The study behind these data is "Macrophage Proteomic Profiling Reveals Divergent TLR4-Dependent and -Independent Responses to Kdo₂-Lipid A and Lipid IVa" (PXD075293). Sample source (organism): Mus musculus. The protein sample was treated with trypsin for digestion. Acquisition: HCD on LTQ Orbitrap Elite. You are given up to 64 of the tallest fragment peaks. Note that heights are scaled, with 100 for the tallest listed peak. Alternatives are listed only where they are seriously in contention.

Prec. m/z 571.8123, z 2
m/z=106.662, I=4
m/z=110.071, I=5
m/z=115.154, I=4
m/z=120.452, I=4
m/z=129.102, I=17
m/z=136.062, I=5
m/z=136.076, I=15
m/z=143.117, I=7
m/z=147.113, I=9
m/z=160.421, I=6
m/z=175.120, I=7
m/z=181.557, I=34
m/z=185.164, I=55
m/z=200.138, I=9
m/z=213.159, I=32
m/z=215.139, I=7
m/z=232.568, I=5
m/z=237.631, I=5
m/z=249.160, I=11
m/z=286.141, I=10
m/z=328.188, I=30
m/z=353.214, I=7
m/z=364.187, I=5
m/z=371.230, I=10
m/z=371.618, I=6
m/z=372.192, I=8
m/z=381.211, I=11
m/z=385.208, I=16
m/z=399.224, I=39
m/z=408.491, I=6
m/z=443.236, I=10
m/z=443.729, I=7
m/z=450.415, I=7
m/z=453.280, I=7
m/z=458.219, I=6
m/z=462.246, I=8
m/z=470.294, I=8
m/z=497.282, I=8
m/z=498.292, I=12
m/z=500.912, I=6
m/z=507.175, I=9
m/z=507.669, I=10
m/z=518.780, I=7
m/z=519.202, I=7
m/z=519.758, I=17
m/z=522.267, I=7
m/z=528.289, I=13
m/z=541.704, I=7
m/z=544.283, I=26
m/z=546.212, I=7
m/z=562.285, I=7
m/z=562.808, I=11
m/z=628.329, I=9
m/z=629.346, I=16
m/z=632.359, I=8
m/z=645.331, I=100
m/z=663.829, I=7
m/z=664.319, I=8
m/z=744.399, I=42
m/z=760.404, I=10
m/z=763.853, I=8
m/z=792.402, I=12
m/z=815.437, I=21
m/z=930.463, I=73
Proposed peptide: VLDAVTTNPGR
Est. probability: 0.99
Other candidates: nothing close
Mods: none
Elemental formula: C48H83N15O17
Error: +0.8 ppm
Explained intensity: 55%
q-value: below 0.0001
Protein's organism: Mus musculus
Residues the ladder does not order: V1-L2, N8-G10
Explained peaks: y1 175.120, a2 185.164, b2 213.159, int DAV 286.141, b3 328.188, y7-17^2 364.187, a4 371.230, b4-18 381.211, b4 399.224, y4 443.236, a5 470.294, b5 498.292, y5 544.283, precursor-18^2 562.808, y6 645.331, y7 744.399, y8 815.437, y9 930.463